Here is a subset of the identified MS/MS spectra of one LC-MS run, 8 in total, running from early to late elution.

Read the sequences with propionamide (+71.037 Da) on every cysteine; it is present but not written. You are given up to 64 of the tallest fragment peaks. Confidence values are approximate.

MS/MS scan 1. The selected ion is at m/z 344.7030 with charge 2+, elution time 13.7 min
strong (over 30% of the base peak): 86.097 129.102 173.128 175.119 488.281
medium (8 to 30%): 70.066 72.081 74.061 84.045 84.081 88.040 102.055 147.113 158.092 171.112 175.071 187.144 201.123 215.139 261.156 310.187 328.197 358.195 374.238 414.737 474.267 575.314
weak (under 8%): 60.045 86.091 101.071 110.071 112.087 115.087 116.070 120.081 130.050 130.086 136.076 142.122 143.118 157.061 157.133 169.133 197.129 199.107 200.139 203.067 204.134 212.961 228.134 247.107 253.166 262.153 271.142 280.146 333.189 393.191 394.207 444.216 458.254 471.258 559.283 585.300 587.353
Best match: TVNLGGK, 99%
Modified residues: none
Mass error: -0.1 ppm
Matched intensity: 50%
Species: Bos taurus
Precursor neutral mass: 687.391 Da
Fragment assignments: 72.08 -> immonium V, 74.06 -> a1, 84.08 -> immonium K-NH3, 86.10 -> immonium L/I, 129.10 -> y1-H2O, 130.09 -> y1-NH3, 143.12 -> LG-CO internal, 147.11 -> y1, 171.11 -> LG internal, 173.13 -> a2, 200.14 -> NL-CO internal, 201.12 -> b2, 204.13 -> y2, 228.13 -> NL internal, 261.16 -> y3, 374.24 -> y4, 471.26 -> y5-NH3, 488.28 -> y5, 587.35 -> y6

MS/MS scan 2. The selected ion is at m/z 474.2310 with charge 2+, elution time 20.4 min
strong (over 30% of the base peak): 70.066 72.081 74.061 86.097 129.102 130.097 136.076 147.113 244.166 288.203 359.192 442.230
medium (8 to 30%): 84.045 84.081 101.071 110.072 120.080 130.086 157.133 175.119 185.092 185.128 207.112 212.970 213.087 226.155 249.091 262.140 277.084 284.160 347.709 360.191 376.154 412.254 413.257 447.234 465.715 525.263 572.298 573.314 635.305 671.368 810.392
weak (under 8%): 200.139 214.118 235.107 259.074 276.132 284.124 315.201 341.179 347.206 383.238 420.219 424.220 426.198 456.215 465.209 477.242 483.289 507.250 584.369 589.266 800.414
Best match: M[Oxidation]EVNVPDK, 99%
Modified residues: oxidation on M1
Mass error: +4.7 ppm
Matched intensity: 45%
Species: Bos taurus
Precursor neutral mass: 946.447 Da
Fragment assignments: 70.07 -> immonium P, 72.08 -> immonium V, 84.05 -> immonium E-H2O, 84.08 -> immonium K-NH3, 129.10 -> y1-H2O, 130.09 -> y1-NH3, 147.11 -> y1, 213.09 -> b2-CH4SO, 249.09 -> a2, 259.07 -> b2-H2O, 262.14 -> y2, 277.08 -> b2, 341.18 -> y3-H2O, 359.19 -> y3, 376.15 -> b3, 426.20 -> b4-CH4SO, 442.23 -> precursor-CH4SO++, 465.72 -> precursor-NH3++, 525.26 -> b5-CH4SO, 572.30 -> y5, 589.27 -> b5, 671.37 -> y6, 800.41 -> y7

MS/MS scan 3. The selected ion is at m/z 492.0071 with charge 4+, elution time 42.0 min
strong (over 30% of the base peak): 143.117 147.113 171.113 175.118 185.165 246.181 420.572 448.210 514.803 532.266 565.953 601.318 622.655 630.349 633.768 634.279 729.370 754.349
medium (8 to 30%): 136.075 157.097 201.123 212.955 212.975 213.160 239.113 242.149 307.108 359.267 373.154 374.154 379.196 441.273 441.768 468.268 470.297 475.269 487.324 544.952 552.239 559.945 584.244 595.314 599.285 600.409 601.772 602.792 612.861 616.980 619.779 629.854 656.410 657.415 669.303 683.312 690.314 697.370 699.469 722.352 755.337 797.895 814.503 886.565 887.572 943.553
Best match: VGLTHTM[Oxidation]EHEDVIQIVK, 99%
Modified residues: oxidation on M7
Mass error: -2.2 ppm
Matched intensity: 35%
Species: Bos taurus
Precursor neutral mass: 1963.999 Da
Fragment assignments: 147.11 -> y1, 157.10 -> b2, 246.18 -> y2, 359.27 -> y3, 470.30 -> y4-NH3, 487.32 -> y4, 532.27 -> y13+++, 565.95 -> y14+++, 600.41 -> y5, 622.66 -> y16+++, 633.77 -> b11++, 683.31 -> b12++, 697.37 -> y12-CH4SO++, 699.47 -> y6, 729.37 -> y12++, 797.90 -> y13++, 814.50 -> y7, 943.55 -> y8

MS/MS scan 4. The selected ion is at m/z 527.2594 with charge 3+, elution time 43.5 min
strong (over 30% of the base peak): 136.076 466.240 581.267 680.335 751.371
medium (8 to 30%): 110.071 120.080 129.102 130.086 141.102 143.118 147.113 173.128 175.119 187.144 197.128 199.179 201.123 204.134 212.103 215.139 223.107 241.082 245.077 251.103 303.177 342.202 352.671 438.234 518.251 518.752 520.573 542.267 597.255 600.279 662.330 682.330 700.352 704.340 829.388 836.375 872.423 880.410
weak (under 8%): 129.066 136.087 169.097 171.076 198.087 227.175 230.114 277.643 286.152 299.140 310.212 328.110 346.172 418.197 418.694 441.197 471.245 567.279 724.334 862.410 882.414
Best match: ILDETQEAVDYQR, 99%
Modified residues: none
Mass error: +2.4 ppm
Matched intensity: 51%
Species: Bos taurus
Precursor neutral mass: 1578.756 Da
Fragment assignments: 136.08 -> immonium Y, 175.12 -> y1, 199.18 -> a2, 212.10 -> TQ-H2O internal, 227.18 -> b2, 230.11 -> TQ internal, 245.08 -> DE internal, 286.15 -> y2-NH3, 303.18 -> y2, 342.20 -> b3, 466.24 -> y3, 471.25 -> b4, 581.27 -> y4, 662.33 -> y5-H2O, 680.34 -> y5, 700.35 -> b6, 751.37 -> y6, 829.39 -> b7, 862.41 -> y7-H2O, 880.41 -> y7, 882.41 -> b8-H2O

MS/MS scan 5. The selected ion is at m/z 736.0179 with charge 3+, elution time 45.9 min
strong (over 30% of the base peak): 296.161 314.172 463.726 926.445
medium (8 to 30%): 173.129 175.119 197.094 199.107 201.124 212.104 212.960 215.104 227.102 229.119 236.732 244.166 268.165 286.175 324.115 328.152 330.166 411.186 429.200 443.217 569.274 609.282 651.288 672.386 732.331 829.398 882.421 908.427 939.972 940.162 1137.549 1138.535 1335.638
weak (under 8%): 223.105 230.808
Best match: [Acetyl]-ATVEPETTPTPNPPPTEEEK, 90%
Modified residues: acetylation on the N-terminus
Mass error: -0.3 ppm
Matched intensity: 77%
Species: Bos taurus
Precursor neutral mass: 2205.032 Da
Fragment assignments: 173.13 -> TV-CO internal, 197.09 -> b2-H2O, 199.11 -> TP internal, 201.12 -> TV internal, 212.10 -> PN internal, 215.10 -> b2, 227.10 -> EP internal, 229.12 -> VE internal, 286.18 -> a3, 296.16 -> b3-H2O, 314.17 -> b3, 328.15 -> PET internal, 330.17 -> TVE internal, 429.20 -> PETT internal, 443.22 -> b4, 463.73 -> y8++, 569.27 -> y10++, 651.29 -> b6-H2O, 732.33 -> y6, 829.40 -> y7, 882.42 -> y16++, 908.43 -> y8-H2O, 926.45 -> y8, 1137.55 -> y10, 1335.64 -> y12

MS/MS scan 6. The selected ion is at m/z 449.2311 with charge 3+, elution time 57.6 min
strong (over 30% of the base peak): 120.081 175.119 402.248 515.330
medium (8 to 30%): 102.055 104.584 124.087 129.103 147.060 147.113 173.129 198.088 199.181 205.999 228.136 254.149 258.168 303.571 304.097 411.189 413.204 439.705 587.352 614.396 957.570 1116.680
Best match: EGIECEVINLR, 90%
Modified residues: only the fixed ones
Mass error: +0.5 ppm
Matched intensity: 56%
Species: Bos taurus
Precursor neutral mass: 1344.671 Da
Fragment assignments: 102.06 -> a1, 175.12 -> y1, 228.14 -> IN internal, 258.17 -> y4++, 304.10 -> EC internal, 402.25 -> y3, 411.19 -> b4-H2O, 515.33 -> y4, 614.40 -> y5

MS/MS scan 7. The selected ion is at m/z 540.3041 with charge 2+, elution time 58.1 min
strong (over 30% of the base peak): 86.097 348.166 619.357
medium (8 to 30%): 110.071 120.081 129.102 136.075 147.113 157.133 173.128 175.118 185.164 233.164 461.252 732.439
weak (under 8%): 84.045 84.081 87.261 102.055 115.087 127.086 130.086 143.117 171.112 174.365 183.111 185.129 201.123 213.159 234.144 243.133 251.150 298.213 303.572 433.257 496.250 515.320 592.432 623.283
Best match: [Gln->pyro-Glu]-QVHLPALYR, 85%
Modified residues: cyclisation to pyroglutamate on the N-terminus
Mass error: +1.2 ppm
Matched intensity: 67%
Precursor neutral mass: 1078.594 Da
Fragment assignments: 84.05 -> a1, 86.10 -> immonium L/I, 110.07 -> immonium H, 136.08 -> immonium Y, 157.13 -> AL-CO internal, 175.12 -> y1, 183.11 -> a2, 185.13 -> AL internal, 251.15 -> HL internal, 348.17 -> b3, 433.26 -> y3-H2O, 461.25 -> b4, 619.36 -> y5, 732.44 -> y6

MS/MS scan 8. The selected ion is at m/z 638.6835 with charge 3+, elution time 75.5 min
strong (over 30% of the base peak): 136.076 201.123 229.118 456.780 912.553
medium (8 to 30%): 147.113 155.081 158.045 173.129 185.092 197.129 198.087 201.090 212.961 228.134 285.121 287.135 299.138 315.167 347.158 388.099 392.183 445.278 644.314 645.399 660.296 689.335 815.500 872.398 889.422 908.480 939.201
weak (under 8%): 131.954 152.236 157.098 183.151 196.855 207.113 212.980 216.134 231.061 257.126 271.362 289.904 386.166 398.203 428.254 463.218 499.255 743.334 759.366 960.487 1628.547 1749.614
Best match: SIM[Oxidation]NGGLAEIPGLSINLAK, 90%
Modified residues: oxidation on M3
Mass error: -0.3 ppm
Matched intensity: 37%
Precursor neutral mass: 1913.029 Da
Fragment assignments: 147.11 -> y1, 173.13 -> a2, 201.12 -> b2, 228.13 -> GGL internal, 315.17 -> SIN internal, 398.20 -> b4-CH4SO, 428.25 -> y4-NH3, 445.28 -> y4, 456.78 -> y9++, 645.40 -> y6, 689.34 -> b7, 815.50 -> y8, 912.55 -> y9

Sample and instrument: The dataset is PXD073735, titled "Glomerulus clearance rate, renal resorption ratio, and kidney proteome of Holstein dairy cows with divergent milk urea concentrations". Organism(s): Bos taurus. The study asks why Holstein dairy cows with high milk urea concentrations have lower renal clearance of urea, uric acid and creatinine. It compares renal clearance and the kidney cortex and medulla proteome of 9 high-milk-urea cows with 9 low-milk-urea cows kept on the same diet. Conditions of this sample: strain: German Holstein; material: kidney cortex and medulla; medium: total mixed ration, 15% crude protein. The digestion used trypsin. The peptides were measured on Q Exactive HF.